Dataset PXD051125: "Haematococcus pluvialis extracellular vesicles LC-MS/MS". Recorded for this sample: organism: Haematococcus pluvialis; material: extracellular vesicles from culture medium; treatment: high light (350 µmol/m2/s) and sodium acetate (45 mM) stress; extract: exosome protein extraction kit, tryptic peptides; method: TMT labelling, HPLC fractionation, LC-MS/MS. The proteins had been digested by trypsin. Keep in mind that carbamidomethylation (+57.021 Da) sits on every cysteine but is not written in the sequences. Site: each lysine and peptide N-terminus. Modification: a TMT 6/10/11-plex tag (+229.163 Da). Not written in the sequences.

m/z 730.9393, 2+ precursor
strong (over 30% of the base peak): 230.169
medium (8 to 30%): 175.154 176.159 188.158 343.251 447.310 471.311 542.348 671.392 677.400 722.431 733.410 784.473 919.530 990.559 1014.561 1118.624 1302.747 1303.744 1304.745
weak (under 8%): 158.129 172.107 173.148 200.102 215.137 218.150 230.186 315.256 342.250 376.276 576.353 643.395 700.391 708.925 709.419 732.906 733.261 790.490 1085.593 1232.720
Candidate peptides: {"LQAELTEAK": "very high"}
Molecular formula: C59[13C]8H115N13[15N]2O20; Calculated monoisotopic mass: 1459.8652 Da; Precursor mass error: -0.8 ppm; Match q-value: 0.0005; Source protein: Uncharacterized protein (HaLaN_17091, A0A699ZBI0); Order not shown by the fragments: none
Peak assignments: 172.107 is internal QA-CO; 200.102 is internal QA; 215.137 is internal LT; 230.169 is tag ion; 315.256 is a1; 343.251 is b1; 376.276 is y1; 447.310 is y2; 471.311 is b2; 542.348 is b3; 576.353 is y3; 643.395 is a4; 671.392 is b4; 677.400 is y4; 722.431 is parent-NH3++; 784.473 is b5; 790.490 is y5; 919.530 is y6; 990.559 is y7; 1014.561 is b7; 1085.593 is b8; 1118.624 is y8